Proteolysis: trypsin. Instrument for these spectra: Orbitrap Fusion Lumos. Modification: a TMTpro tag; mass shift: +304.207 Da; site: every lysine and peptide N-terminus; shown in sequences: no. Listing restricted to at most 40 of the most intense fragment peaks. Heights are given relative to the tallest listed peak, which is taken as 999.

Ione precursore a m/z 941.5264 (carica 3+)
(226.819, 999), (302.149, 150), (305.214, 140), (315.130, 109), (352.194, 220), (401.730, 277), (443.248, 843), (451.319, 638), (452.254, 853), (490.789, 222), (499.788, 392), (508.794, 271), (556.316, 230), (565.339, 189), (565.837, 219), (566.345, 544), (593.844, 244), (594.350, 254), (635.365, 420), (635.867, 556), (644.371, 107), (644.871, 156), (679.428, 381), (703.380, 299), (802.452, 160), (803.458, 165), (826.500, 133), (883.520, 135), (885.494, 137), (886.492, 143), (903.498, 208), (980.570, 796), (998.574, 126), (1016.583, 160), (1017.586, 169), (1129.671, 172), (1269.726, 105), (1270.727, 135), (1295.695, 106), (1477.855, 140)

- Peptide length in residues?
  20 residues.

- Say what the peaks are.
  y1 +K 451.319
y2 +N(+0.98) 566.345
y3 +I 679.428
y4 +F 826.500
y5 +G 883.520
y6 +P 980.570
y6^2+ 490.789
b2 +NH 556.316
b3 +F 703.380
b3^2+ 352.194
b4 +V 802.452
b4^2+ 401.730
b5 +T 903.498
b5^2+ 452.254
b6 +I 1016.583
b6^2+ 508.794
b7 +L 1129.671
b7^2+ 565.339
b8^2+ +G 593.844
b9^2+ +T 644.371
b5-H2O 885.494
b5-H2O^2+ 443.248
b6-H2O 998.574
b6-H2O^2+ 499.788
b9-H2O 1269.726
b9-H2O^2+ 635.365
internal PGF 302.149
internal QGE 315.130
whole tag 305.214
b7^2+ M+1 565.837
b8^2+ M+1 594.350
b9-H2O^2+ M+1 635.867
b9^2+ M+1 644.871
b4 M+1 803.458
b5-H2O M+1 886.492
b6 M+1 1017.586
b9-H2O M+1 1270.727

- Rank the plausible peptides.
  NHFVTILGTIQGEQPGFIN(+0.98)K
Chance of being right: 0.99